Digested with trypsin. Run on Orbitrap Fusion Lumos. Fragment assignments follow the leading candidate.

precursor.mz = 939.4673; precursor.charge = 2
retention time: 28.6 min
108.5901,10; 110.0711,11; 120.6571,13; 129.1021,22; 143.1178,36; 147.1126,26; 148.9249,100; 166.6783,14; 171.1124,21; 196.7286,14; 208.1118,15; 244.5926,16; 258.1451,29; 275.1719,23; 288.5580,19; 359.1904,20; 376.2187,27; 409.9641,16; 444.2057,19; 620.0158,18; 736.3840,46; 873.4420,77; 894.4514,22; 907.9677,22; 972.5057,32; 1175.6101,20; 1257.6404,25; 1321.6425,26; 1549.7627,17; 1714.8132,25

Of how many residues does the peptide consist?
It has 18 residues.

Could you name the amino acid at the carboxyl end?
Lysine, written K.

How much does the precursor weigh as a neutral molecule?
With 1.00728 as the proton mass, (m/z − 1.00728) × 2 = 1876.920 Da.

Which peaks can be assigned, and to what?
  147.1126 y1+
  275.1719 y2+
  376.2187 y3+
  736.3840 y7+
  873.4420 y8+
  972.5057 y9+
  1321.6425 y12+
  171.1124 b2+
  444.2057 b5+
  129.1021 y1-H2O+
  258.1451 y2-NH3+
  359.1904 y3-NH3+
  1257.6404 y12-CH4SO+
  143.1178 a2+
  110.0711 Imm-H

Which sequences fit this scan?
GITDGLM[+15.9949]TTVHSTTATQK [0.99]

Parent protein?
Glyceraldehyde-3-phosphate dehydrogenase (gap, A0A0S3UIF6), residues 172 to 189; the same sequence is also encoded elsewhere (other genes: 1).

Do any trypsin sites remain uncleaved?
None were missed.

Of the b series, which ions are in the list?
b2 and b5.

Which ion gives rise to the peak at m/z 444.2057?
m/z 444.2057 = b5+; the first 5 residues (GITDG), charge 1+.